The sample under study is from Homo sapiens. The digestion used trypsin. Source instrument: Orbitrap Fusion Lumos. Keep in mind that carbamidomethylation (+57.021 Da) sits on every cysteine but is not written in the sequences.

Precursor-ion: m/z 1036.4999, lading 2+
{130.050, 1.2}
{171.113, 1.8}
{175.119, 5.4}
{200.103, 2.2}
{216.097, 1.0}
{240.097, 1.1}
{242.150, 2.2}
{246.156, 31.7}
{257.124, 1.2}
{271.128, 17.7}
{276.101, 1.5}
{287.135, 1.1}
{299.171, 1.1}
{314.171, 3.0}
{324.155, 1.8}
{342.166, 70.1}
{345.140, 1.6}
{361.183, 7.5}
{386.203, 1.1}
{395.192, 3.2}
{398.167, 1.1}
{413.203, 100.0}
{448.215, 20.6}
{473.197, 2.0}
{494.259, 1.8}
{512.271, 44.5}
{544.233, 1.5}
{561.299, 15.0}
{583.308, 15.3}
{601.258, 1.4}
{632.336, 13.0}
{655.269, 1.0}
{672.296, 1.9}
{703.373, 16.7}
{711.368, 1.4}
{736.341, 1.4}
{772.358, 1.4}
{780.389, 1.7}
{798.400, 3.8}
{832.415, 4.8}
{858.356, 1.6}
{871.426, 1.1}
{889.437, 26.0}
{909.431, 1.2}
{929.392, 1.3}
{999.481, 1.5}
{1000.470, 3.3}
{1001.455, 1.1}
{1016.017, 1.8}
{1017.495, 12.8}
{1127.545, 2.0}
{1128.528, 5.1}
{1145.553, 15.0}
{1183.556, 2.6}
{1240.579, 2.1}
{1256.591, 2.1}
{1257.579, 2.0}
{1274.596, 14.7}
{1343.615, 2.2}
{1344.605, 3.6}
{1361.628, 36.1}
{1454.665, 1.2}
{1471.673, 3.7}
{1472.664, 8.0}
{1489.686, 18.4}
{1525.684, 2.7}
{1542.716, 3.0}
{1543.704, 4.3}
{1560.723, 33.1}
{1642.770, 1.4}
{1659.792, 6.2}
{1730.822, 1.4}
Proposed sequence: [+27.9949]-LEAAVAQSEQQGEAALSDAR
Confidence in the match: 85%
Other possibilities: another sequence or form - 15%
Modified residues: formylation on the N-terminus
Calculated monoisotopic mass: 2070.9818 Da
Error: +1.7 ppm
Cleavages seen: 18 of 19
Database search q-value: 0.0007
Residues the ladder does not order: L1-E2
Peak labels: 171.113 -> internal AV | 175.119 -> y1 | 200.103 -> internal AQ | 216.097 -> internal QS | 242.150 -> internal AAV | 246.156 -> y2 | 257.124 -> internal QQ | 271.128 -> b2 | 287.135 -> internal AQS | 299.171 -> internal VAQ | 314.171 -> a3 | 324.155 -> b3-H2O | 342.166 -> b3 | 345.140 -> internal QSE | 361.183 -> y3 | 386.203 -> internal VAQS | 395.192 -> b4-H2O | 413.203 -> b4 | 448.215 -> y4 | 473.197 -> internal QSEQ | 494.259 -> b5-H2O | 512.271 -> b5 | 561.299 -> y5 | 583.308 -> b6 | 632.336 -> y6 | 703.373 -> y7 | 711.368 -> b7 | 736.341 -> y14-H2O^2+ | 772.358 -> y15-NH3^2+ | 780.389 -> b8-H2O | 798.400 -> b8 | 832.415 -> y8 | 871.426 -> y9-H2O | 889.437 -> y9 | 909.431 -> b9-H2O | 999.481 -> y10-H2O | 1000.470 -> y10-NH3 | 1017.495 -> y10 | 1127.545 -> y11-H2O | 1128.528 -> y11-NH3 | 1145.553 -> y11 | 1183.556 -> b11 | 1240.579 -> b12 | 1256.591 -> y12-H2O | 1257.579 -> y12-NH3 | 1274.596 -> y12 | 1343.615 -> y13-H2O | 1344.605 -> y13-NH3 | 1361.628 -> y13 | 1471.673 -> y14-H2O | 1472.664 -> y14-NH3 | 1489.686 -> y14 | 1542.716 -> y15-H2O | 1543.704 -> y15-NH3 | 1560.723 -> y15 | 1642.770 -> y16-NH3 | 1659.792 -> y16 | 1730.822 -> y17